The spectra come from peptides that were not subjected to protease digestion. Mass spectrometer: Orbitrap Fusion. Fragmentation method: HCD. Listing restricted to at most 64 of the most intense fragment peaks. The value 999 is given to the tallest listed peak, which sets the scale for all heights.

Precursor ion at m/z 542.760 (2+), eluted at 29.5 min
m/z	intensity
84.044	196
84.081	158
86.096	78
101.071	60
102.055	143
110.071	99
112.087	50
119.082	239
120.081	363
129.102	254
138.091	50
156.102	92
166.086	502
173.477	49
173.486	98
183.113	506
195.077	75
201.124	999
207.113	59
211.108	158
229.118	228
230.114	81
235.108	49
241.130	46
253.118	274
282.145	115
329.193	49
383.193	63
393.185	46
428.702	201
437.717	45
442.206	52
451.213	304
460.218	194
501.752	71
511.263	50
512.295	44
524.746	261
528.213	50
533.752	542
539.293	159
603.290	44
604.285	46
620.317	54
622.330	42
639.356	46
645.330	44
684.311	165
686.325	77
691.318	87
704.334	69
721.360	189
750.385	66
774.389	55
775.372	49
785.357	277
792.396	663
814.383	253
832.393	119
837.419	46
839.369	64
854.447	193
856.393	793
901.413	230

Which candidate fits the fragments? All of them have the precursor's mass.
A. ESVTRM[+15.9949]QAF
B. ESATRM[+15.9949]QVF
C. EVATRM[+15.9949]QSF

C.

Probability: 99%
Peak identities: imm(E-H2O) = 84.044, imm(Q) = 101.071, a1 = 102.055, imm(R-NH3) = 112.087, imm(F) = 120.081, y1 = 166.086, a2 = 201.124, b2-H2O = 211.108, b2 = 229.118, y2-H2O = 235.108, y2 = 253.118, b3-H2O = 282.145, int(ATR) = 329.193, b4-H2O = 383.193, y6++ = 393.185, y7++ = 428.702, b8-H2O++ = 451.213, b8++ = 460.218, y4 = 528.213, precursor-H2O++ = 533.752, b5-H2O = 539.293, y5-CH4SO = 620.317, y5 = 684.311, b6-H2O = 686.325, b6 = 704.334, y6-CH4SO = 721.360, y6 = 785.357, y7-CH4SO = 792.396, b7-H2O = 814.383, b7 = 832.393, y7-NH3 = 839.369, y7 = 856.393, b8-H2O = 901.413